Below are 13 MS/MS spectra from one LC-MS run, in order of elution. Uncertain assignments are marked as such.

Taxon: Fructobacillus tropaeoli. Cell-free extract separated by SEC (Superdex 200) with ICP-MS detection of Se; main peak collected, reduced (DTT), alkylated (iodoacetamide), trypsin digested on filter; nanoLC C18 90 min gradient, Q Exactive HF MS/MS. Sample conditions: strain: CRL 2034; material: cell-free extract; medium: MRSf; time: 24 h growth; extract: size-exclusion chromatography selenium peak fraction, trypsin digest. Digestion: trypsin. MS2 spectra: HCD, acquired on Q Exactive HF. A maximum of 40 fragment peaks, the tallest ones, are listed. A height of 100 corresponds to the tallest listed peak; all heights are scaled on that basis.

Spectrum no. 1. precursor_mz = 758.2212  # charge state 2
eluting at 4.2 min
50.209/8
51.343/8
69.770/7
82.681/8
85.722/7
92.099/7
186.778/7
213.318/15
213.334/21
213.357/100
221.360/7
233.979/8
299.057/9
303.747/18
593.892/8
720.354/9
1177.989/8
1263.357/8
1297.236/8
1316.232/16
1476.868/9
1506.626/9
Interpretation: not identified

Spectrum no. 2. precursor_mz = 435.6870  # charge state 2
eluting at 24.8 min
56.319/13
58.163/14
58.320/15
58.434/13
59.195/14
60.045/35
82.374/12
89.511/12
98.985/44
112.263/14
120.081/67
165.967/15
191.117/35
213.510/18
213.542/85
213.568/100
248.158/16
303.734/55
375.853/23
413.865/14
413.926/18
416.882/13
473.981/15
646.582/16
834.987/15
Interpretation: no confident match

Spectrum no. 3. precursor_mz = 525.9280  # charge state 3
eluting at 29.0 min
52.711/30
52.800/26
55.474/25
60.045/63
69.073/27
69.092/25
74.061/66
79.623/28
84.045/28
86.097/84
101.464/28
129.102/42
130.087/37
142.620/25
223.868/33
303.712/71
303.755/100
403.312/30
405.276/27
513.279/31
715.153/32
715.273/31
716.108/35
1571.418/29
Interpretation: unknown

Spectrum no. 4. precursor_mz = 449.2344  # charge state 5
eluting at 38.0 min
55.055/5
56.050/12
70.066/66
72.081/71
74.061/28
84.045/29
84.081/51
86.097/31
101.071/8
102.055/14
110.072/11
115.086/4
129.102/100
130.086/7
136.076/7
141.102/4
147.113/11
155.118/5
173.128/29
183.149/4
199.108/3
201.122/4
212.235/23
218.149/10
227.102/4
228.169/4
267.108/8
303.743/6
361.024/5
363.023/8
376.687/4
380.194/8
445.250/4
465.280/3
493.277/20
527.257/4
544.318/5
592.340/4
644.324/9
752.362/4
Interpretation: TVKPEEEAKTEEVKPAEEAK - 60%
Peak labels:
55.055/5 none
56.050/12 none
70.066/66 Imm-P
72.081/71 Imm-V
74.061/28 y1++
84.045/29 Imm-E-H2O
84.081/51 Imm-K-NH3
86.097/31 none
101.071/8 none
102.055/14 Imm-E
110.072/11 none
115.086/4 none
129.102/100 y1-H2O+
130.086/7 y1-NH3+
136.076/7 none
141.102/4 none
147.113/11 y1+
155.118/5 none
173.128/29 a2+
183.149/4 none
199.108/3 none
201.122/4 b2+
212.235/23 none
218.149/10 y2+
227.102/4 none
228.169/4 none
267.108/8 none
303.743/6 none
361.024/5 none
363.023/8 none
376.687/4 none
380.194/8 none
445.250/4 none
465.280/3 none
493.277/20 none
527.257/4 none
544.318/5 none
592.340/4 none
644.324/9 y6+
752.362/4 none

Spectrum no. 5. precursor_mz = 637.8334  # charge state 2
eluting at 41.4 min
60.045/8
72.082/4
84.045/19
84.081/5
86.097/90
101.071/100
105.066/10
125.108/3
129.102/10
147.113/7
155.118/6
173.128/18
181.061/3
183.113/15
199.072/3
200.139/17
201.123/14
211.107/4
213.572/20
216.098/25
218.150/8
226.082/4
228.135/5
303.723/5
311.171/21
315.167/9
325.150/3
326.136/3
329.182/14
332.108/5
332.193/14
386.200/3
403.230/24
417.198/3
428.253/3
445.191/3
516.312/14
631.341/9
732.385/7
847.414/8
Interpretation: QSLEDQLKDAK - 30%
Peak labels:
60.045/8 Imm-S
72.082/4 none
84.045/19 Imm-E-H2O
84.081/5 Imm-K-NH3
86.097/90 Imm-L/I
101.071/100 a1+
105.066/10 none
125.108/3 none
129.102/10 y1-H2O+
147.113/7 y1+
155.118/6 none
173.128/18 none
181.061/3 none
183.113/15 none
199.072/3 b2-NH3+
200.139/17 y2-H2O+
201.123/14 y2-NH3+
211.107/4 none
213.572/20 none
216.098/25 b2+
218.150/8 y2+
226.082/4 none
228.135/5 none
303.723/5 none
311.171/21 b3-H2O+
315.167/9 y3-H2O+
325.150/3 none
326.136/3 none
329.182/14 b3+
332.108/5 none
332.193/14 none
386.200/3 none
403.230/24 none
417.198/3 none
428.253/3 int LKDA
445.191/3 int SLED
516.312/14 none
631.341/9 none
732.385/7 none
847.414/8 none

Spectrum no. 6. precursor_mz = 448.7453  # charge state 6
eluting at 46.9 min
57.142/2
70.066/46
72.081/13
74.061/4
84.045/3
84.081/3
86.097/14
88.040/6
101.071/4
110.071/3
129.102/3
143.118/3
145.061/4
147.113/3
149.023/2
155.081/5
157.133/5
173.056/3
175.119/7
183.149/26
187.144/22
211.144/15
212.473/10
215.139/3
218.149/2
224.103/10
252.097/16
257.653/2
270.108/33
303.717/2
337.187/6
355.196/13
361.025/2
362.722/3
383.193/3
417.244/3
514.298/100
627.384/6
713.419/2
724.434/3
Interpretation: unknown

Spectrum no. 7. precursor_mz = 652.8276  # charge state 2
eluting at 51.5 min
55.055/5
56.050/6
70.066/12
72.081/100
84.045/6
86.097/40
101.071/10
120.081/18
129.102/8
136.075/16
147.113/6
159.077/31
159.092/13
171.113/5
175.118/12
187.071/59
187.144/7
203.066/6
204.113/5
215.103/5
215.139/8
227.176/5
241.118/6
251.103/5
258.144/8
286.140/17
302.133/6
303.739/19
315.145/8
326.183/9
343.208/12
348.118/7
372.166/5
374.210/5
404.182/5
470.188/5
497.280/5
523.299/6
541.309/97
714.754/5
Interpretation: no reliable match

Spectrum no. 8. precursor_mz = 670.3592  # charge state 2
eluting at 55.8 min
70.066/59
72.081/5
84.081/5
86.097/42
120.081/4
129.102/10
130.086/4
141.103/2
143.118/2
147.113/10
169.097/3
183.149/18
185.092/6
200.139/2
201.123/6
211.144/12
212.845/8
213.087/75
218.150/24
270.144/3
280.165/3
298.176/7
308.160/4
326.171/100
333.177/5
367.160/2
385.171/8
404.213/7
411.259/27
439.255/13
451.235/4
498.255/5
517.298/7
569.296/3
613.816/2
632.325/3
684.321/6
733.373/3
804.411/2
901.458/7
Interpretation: unidentified

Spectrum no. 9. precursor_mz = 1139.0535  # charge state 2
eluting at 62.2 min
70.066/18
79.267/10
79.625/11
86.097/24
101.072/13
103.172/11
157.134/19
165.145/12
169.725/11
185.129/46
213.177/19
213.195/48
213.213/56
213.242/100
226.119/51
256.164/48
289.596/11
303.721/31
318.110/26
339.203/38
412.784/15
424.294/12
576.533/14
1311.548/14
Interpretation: unidentified

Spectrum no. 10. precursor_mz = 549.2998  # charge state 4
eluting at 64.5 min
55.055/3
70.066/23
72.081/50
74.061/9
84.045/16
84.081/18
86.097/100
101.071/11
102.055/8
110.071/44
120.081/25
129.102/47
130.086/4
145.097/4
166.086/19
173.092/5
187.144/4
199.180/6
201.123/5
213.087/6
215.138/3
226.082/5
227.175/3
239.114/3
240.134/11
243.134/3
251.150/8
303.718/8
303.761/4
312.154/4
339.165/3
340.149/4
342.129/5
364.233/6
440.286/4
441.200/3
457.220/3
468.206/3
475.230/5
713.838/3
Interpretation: unknown

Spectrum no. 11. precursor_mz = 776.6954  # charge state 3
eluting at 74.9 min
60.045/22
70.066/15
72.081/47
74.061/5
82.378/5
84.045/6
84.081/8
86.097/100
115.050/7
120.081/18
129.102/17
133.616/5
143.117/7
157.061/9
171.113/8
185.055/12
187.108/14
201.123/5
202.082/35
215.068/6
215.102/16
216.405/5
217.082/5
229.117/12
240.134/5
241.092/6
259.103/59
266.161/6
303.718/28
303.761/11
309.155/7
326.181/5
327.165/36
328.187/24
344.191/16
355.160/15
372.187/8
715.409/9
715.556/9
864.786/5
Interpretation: no reliable match

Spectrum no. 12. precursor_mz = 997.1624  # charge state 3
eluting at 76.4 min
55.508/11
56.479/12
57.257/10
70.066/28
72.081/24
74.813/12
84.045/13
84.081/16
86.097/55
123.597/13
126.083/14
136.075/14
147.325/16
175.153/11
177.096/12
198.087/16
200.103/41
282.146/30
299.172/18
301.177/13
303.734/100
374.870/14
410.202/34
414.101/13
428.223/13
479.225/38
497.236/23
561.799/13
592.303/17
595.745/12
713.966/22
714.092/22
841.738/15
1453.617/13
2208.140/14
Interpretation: unidentified

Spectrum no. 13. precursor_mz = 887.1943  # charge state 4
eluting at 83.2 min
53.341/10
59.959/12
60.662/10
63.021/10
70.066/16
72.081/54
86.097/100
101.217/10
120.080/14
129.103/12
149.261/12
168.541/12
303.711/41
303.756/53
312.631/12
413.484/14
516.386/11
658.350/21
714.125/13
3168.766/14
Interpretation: unidentified